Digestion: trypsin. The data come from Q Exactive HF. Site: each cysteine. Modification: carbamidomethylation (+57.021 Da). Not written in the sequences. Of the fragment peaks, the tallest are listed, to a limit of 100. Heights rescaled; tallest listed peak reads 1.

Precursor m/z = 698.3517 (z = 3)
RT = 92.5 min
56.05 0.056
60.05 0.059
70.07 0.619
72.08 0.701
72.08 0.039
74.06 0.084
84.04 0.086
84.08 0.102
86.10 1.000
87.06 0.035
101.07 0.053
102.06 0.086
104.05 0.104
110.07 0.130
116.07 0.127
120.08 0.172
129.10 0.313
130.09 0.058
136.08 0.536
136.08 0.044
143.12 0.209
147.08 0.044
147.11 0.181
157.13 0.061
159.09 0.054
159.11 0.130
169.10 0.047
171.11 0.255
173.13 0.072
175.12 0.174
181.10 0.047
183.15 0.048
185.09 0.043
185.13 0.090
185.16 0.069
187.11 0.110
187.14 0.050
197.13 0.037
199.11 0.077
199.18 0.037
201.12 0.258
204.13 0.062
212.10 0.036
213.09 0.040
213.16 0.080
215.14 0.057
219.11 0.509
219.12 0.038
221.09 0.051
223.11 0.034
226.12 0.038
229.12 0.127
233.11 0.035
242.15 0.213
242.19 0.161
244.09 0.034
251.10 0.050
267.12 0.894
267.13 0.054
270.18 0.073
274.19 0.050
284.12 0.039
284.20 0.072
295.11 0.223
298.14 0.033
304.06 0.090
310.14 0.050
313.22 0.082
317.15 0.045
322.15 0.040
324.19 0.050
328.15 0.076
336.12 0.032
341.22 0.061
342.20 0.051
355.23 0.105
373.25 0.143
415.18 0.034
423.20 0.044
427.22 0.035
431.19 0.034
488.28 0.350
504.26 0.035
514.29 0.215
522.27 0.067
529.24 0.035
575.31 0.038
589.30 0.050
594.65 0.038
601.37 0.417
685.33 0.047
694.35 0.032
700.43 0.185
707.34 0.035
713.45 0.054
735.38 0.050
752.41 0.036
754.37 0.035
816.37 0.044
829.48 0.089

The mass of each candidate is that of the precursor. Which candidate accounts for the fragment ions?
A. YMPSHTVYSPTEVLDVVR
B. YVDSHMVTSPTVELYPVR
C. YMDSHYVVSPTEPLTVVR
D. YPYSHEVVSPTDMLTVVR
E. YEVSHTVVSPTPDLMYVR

Result: A, YMPSHTVYSPTEVLDVVR. The b and y ion matches total 10 for A, 2 for B, 4 for C, 3 for D and 3 for E.

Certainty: 99%
Peak labels: 60.05 is imm. S, 70.07 is imm. P, 72.08 is imm. V, 74.06 is imm. T, 84.04 is imm. E-H2O, 86.10 is imm. L/I, 102.06 is imm. E, 104.05 is imm. M, 110.07 is imm. H, 136.08 is imm. Y, 171.11 is PT-CO internal, 173.13 is TV-CO internal, 175.12 is y1, 181.10 is PT-H2O internal, 185.09 is PS internal, 185.16 is VL-CO internal, 199.11 is PT internal, 201.12 is TV internal, 213.16 is VL internal, 223.11 is YS-CO internal, 229.12 is EV internal, 251.10 is YS internal, 267.12 is a2, 274.19 is y2, 295.11 is b2, 310.14 is PTE-H2O internal, 322.15 is PSH internal, 324.19 is EVL-H2O internal, 328.15 is PTE internal, 342.20 is EVL internal, 373.25 is y3, 415.18 is SPTE internal, 423.20 is PSHT internal, 427.22 is PTEV internal, 488.28 is y4, 514.29 is y9 2+, 522.27 is PSHTV internal, 601.37 is y5, 685.33 is PSHTVY internal, 700.43 is y6, 816.37 is b7, 829.48 is y7